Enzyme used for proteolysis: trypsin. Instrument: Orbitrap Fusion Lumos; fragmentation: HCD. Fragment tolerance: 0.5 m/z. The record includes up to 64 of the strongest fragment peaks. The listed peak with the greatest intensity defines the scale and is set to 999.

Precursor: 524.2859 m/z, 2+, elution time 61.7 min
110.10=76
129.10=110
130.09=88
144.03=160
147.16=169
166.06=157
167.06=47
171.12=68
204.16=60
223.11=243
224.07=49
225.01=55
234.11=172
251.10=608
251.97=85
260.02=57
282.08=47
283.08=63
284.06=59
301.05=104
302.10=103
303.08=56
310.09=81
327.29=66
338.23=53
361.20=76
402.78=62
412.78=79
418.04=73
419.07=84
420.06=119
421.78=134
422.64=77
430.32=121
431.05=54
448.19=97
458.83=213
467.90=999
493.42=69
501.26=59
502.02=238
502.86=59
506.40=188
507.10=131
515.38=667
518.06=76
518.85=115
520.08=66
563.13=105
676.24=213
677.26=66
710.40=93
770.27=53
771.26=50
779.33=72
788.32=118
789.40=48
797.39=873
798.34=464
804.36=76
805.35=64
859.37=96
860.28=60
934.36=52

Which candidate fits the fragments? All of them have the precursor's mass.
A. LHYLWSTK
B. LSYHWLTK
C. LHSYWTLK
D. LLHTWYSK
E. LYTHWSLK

C, which is LHSYWTLK.

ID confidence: secure
Identified fragments:
y7++ 467.90
y6 797.39
precursor-H2O++ 515.38
b2 251.10
y6 isotope 798.34
a2 223.11
y7-H2O++ 458.83
y1 147.16
b6 788.32
y1-H2O 129.10
y5 710.40
a3 310.09
Imm-H 110.10
y3 361.20
y6-H2O 779.33
b4 501.26
y2 260.02
b3 338.23
b6-H2O 770.27
y7 934.36
b6 isotope 789.40